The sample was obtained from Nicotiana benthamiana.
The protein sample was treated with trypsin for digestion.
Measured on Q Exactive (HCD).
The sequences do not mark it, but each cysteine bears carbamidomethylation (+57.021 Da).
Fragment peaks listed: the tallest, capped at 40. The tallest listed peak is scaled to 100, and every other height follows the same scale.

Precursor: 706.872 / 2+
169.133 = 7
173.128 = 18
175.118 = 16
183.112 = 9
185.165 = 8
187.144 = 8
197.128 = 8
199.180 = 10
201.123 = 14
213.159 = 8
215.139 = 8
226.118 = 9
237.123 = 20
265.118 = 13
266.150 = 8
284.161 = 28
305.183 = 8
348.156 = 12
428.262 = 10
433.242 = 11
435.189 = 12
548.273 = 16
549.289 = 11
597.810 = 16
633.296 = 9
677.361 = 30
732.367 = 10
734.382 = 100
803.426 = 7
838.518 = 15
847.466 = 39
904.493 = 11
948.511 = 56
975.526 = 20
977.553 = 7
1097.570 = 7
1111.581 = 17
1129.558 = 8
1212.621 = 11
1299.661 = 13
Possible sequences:
* ISTYTIGPFQSAK (0.99)
Modifications: none | Elemental formula: C65H101N15O20 | Monoisotopic mass: 1411.7347 Da | Intensity explained: 68% | Observed mass: 1411.729 Da | Order not shown by the fragments: P8-F9, S11-K13
Ions assigned:
ion	m/z
a2+	173.13
b2-H2O+	183.11
int TI-CO	187.14
int TI-H2O	197.13
b2+	201.12
int TI	215.14
int TY-CO	237.12
int TY	265.12
b3-H2O+	284.16
y3+	305.18
y4+	433.24
b5-H2O+	548.27
y11-H2O++	597.81
y6+	677.36
y7+	734.38
y8+	847.47
y9+	948.51
y10+	1111.58
y11+	1212.62
y12+	1299.66